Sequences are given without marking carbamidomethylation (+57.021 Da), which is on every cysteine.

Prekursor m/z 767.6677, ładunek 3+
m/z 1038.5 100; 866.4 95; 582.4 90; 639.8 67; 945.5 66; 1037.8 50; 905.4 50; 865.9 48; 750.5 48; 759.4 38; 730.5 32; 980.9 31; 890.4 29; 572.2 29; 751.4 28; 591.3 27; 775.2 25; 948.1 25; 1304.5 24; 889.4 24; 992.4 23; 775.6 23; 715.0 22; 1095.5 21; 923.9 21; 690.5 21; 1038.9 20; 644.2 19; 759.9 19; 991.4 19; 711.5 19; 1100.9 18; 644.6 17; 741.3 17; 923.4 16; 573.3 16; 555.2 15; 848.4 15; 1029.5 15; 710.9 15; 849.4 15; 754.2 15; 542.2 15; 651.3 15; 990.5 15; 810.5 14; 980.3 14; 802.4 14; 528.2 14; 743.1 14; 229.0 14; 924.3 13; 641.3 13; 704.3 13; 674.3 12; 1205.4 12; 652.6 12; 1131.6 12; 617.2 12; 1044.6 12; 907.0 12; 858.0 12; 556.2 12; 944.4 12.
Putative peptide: LNDNDPTNDGKDLSEMYMTK
Assignment confidence: 0.90
Other possibilities: none
PTMs: none | Mass error: -5.4 ppm | Intensity explained: 24% | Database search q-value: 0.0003 | Neutral mass: 2299.981 Da
Explained peaks: y4 542.2, y6 802.4, y7 889.4, y15^2+ 865.9, y16^2+ 923.4, y17^2+ 980.3, y18^2+ 1037.8, b5 572.2, b14^2+ 750.5, b5-NH3 555.2, b6-H2O 651.3, b8-H2O 866.4, b12-H2O^2+ or a6 641.3

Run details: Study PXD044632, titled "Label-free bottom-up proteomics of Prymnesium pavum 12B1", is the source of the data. Sampled organism(s): Prymnesium parvum. Recorded for this sample: strain: 12B1; material: lyophilized cell pellet; extract: tryptic peptides (urea/SDS lysate). Proteins were proteolysed with trypsin. Measured on Orbitrap Fusion (CID). MS2 resolution: low (0.5 m/z tolerance).